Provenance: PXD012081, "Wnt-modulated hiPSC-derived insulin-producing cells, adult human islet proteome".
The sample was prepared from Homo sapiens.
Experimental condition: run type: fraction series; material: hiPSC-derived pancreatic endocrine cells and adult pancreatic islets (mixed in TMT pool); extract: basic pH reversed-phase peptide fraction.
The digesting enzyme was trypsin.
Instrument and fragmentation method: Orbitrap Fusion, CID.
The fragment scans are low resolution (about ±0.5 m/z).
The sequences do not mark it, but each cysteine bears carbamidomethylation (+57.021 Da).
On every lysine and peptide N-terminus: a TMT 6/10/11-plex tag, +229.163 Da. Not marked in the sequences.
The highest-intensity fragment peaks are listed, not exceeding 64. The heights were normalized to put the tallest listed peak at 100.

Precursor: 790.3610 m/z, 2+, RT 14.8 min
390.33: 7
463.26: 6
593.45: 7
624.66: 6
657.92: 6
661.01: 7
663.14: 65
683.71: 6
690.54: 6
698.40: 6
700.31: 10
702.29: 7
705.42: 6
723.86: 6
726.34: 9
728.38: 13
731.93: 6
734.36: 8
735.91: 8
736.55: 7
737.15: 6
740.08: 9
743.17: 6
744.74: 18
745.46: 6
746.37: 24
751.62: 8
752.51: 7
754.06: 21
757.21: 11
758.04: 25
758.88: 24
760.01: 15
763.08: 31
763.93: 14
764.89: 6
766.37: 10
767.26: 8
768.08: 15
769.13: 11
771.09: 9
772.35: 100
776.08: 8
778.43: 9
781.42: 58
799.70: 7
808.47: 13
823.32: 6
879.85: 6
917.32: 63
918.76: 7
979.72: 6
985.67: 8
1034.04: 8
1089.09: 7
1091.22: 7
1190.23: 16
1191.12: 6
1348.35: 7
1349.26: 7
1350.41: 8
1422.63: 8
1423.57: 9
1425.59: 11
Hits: {"CTGDCGPGGVQSR": 0.99}
Modified residues: only the fixed ones; Precursor error: -0.5 ppm; Share of listed intensity explained: 29%; Bonds covered: 4 of 12; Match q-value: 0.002; Organism: Homo sapiens; Observed mass: 1578.707 Da; Order not fixed by the main ion series: C1-D4, P7-G9, V10-R13
What each peak is:
663.14	b4
917.32	y9
781.42	precursor-H2O++
1190.23	b10 or y12
757.21	y8
700.31	y7
740.08	y8-NH3
1091.22	b9
823.32	b5
463.26	a2